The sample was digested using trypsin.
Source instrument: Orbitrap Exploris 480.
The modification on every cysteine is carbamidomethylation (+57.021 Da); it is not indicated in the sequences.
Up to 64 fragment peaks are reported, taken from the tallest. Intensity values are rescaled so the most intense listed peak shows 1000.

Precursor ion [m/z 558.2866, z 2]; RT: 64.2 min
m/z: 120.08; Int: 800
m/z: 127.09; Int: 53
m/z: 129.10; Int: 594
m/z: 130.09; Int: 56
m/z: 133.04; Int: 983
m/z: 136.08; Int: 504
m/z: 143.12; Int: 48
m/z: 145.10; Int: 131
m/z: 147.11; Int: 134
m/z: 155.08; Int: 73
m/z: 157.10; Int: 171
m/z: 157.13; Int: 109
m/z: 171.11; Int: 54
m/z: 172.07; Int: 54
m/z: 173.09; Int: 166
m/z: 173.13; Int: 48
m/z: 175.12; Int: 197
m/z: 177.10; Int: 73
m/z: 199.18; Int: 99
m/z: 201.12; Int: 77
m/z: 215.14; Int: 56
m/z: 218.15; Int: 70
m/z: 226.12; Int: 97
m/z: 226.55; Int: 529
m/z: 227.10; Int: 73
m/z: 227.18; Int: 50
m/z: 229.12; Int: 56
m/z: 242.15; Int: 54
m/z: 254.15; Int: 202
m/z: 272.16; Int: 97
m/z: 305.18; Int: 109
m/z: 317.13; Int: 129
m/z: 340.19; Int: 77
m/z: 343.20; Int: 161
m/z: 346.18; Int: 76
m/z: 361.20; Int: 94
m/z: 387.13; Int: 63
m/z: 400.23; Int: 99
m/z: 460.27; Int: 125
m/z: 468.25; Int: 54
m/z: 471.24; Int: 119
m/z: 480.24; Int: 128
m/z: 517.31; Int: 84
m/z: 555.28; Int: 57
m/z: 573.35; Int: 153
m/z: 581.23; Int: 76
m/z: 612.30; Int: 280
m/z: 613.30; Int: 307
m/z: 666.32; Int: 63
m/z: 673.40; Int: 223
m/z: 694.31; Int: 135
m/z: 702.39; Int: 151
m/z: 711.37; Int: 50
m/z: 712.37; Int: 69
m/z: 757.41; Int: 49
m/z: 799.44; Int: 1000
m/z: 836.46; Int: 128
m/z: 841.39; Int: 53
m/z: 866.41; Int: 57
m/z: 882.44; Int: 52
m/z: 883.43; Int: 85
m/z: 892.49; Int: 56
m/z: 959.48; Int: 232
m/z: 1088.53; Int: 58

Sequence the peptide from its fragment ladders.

Precursor neutral mass is 1114.559 Da (m/z 558.2866, charge state 2+).

Beginning at water plus a proton (19.018), read the y ions from the C-terminus:
y1 175.12: +156.10 = R
y2 361.20: +186.08 = W
y3 460.27: +99.07 = V
y4 573.35: +113.08 = L/I
y5 702.39: +129.04 = E
y6 799.44: +97.05 = P
y7 959.48: +160.04 = C(+57.02)
The gap from the last y ion to the whole peptide (MH+) is 156.09, which corresponds to a gap that fits R, or G + V (order open)

b ladder as read from the N-terminus, with a proton (1.007) as the base:
b 157.10: +156.09 = a gap that fits R, or G + V (order open)
b 317.13: +160.03 = C(+57.02)

The steps fix {156.09}CPELVWR, where a mass stands for residues that they leave open. L stands for leucine or isoleucine, which have the same mass.

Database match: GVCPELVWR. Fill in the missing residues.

- GV: calculated 156.090, observed 156.09
Total: 1114.559 Da calculated, 1114.559 Da from the precursor.

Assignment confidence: 99%
Labelled peaks:
| m/z | ion |
|---|---|
| 175.12 | y1 |
| 361.20 | y2 |
| 460.27 | y3 |
| 573.35 | y4 |
| 702.39 | y5 |
| 799.44 | y6 |
| 400.23 | y6^2 |
| 959.48 | y7 |
| 480.24 | y7^2 |
| 157.10 | b2 |
| 317.13 | b3 |
| 471.24 | y7-18^2 |
| 129.10 | a2 |
| 340.19 | internal PEL |
| 387.13 | internal CPE |
| 133.04 | C(cam) immonium |